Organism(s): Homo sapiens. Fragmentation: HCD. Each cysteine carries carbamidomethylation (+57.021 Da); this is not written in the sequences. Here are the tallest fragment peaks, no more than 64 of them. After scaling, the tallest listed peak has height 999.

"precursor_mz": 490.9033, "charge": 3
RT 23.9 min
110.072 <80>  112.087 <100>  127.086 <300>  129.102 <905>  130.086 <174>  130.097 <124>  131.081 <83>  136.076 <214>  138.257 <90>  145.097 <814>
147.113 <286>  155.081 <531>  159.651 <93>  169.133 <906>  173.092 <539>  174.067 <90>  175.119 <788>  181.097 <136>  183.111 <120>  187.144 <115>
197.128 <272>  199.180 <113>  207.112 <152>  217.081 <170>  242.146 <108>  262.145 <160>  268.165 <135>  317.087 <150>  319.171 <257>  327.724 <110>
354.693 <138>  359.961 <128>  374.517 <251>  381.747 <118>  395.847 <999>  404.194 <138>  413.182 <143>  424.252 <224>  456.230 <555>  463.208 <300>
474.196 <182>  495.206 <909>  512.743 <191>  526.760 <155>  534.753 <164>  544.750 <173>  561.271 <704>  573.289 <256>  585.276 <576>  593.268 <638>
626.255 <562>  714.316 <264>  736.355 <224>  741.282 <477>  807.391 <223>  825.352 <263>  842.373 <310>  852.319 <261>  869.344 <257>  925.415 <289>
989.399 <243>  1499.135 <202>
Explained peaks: 175.119 y1 +R, 319.171 y3 +GS, 456.230 y4 +H, 585.276 y5 +E, 714.316 y6 +E, 842.373 y7 +Q, 989.399 y8 +M[+15.9949], 495.206 y8(2+), 593.268 y10(2+) +PV, 395.847 y10(3+), 173.092 b2 +AT, 825.352 y7-NH3, 413.182 y7-NH3(2+), 925.415 y8-CH4SO, 463.208 y8-CH4SO(2+), 561.271 y10-CH4SO(2+), 155.081 b2-H2O, 268.165 b3-H2O, 145.097 a2, 110.072 imm. H, 112.087 imm. R-NH3
Proposed peptides:
* ATLPVM[+15.9949]QEEHGSR 99%
PTMs: oxidation on M6; Molecular formula: C60H99N19O22S; Error: -3.5 ppm; Explained intensity: 51%; Protein's organism: Homo sapiens; Residues the ladder does not order: A1-T2, P4-V5, G11-S12